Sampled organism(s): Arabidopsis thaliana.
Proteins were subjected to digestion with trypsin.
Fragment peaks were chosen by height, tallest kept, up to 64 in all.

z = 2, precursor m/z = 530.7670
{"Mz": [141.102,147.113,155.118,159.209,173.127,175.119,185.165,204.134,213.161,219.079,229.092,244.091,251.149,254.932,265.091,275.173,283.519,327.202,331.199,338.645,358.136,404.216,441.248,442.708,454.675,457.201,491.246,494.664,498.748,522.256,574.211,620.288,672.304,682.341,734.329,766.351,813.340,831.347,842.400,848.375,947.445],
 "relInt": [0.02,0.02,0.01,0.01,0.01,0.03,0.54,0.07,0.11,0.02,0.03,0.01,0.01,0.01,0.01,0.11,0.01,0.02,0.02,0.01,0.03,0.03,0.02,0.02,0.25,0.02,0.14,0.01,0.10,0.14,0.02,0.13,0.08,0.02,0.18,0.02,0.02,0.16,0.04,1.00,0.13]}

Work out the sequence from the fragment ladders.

The 2+ precursor at m/z 530.7670 corresponds to a neutral mass of 1059.519 Da.

y ions, from the C-terminus, starting at water plus a proton (19.018):
y1 147.113: +128.095 = K
y2 204.134: +57.021 = G
y3 275.173: +71.039 = A
y4 404.216: +129.043 = E
y5 491.246: +87.030 = S
y6 620.288: +129.042 = E
y7 734.329: +114.041 = N
y8 848.375: +114.046 = N
y9 947.445: +99.070 = V
Going from the last y ion to the whole peptide (MH+): 113.08 = L/I

b ladder, starting at 1.007 for a proton, read from the N-terminus:
b2 213.161: +212.154 = possibly L/I + V
b3 327.202: +114.041 = N
b4 441.248: +114.046 = N

LVNNESEAGK is the matched peptide, and its calculated mass is 1059.520 Da. The masses do not tell L from I, so that choice is not read from the ladders.

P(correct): 0.99
Interpreted peaks:
y1 147.113
y2 204.134
y3 275.173
y4 404.216
y5 491.246
y6 620.288
y7 734.329
y8 848.375
y9 947.445
b2 213.161
b3 327.202
b4 441.248
y8-NH3 831.347
a2 185.165
prec-NH3 2+ 522.256
internal NN 229.092
internal NE 244.091
internal NNE 358.136